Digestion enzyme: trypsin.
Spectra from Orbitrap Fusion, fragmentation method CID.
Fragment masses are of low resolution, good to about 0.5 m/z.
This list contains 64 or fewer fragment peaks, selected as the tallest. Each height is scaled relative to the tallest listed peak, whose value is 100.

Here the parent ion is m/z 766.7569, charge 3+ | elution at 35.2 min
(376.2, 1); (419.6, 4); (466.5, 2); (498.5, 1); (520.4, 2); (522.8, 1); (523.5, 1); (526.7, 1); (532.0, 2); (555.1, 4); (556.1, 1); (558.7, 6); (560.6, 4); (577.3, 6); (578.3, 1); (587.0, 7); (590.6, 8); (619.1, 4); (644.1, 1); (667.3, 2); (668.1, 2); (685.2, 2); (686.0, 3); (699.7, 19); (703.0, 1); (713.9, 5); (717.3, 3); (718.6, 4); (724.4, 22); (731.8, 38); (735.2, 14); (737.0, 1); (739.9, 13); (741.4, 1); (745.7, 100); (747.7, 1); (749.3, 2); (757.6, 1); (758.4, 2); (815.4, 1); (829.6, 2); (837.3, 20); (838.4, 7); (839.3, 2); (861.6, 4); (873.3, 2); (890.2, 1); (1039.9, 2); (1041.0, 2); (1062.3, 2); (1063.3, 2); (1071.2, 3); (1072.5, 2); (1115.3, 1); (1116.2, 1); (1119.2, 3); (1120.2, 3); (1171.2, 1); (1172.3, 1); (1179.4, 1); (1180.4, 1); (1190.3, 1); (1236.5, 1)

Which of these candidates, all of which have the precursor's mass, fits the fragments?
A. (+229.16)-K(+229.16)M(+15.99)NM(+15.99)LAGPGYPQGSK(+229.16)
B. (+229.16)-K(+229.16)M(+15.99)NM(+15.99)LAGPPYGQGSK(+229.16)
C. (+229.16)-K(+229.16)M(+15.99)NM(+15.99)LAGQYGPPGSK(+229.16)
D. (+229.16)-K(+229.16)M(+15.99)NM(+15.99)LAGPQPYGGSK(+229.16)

Answer: D
Number of matched b and y ions: 17 for A, 16 for B, 15 for C and 22 for D.

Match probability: 0.99
Matched peaks: y5 739.9 | y6 837.3 | y9 1119.2 | b8++ 667.3 | b9++ 731.8 | y6 13C 838.4 | y9 13C 1120.2